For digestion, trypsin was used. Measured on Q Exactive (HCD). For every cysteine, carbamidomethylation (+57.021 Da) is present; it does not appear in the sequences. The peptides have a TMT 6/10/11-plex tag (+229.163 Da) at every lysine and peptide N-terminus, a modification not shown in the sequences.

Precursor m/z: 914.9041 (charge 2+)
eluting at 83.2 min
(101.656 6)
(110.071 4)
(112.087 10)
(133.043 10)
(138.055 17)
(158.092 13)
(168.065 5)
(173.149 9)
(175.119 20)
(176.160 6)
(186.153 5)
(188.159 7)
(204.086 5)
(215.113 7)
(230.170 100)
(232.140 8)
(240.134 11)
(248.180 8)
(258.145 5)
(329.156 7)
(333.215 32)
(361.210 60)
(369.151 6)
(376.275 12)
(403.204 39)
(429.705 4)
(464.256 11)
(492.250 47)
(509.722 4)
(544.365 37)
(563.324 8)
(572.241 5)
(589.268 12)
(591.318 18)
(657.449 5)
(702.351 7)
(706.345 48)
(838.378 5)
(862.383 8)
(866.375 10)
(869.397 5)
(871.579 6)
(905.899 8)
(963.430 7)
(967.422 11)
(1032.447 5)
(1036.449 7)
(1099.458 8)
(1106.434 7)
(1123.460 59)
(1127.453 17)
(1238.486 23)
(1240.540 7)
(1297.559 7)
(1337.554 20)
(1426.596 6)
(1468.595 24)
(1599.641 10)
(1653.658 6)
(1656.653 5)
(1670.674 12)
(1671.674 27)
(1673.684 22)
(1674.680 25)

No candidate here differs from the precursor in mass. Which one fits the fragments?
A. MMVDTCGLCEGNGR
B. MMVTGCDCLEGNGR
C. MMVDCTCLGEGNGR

Candidate C. Matching b and y ions: 15 for A, 11 for B and 21 for C.

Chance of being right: 0.99
Peak identities:
230.170,tag ion
361.210,b1+
1123.460,y10+
706.345,b4+
492.250,b2+
403.204,y4+
333.215,a1+
1468.595,y13+
1238.486,y11+
175.119,y1+
1337.554,y12+
591.318,b3+
1127.453,b7+
158.092,y1-NH3+
589.268,y6+
967.422,b6+
464.256,a2+
133.043,C(cam) immonium
112.087,R-NH3 immonium
866.375,b5+
905.899,prec-H2O++
563.324,a3+
1099.458,a7+
862.383,y8+
232.140,y2+
215.113,y2-NH3+
1297.559,b9+
963.430,y9+
329.156,y3-NH3+
1240.540,b8+
1106.434,y10-NH3+
702.351,y7+
1426.596,b10+
838.378,a5+
572.241,y6-NH3+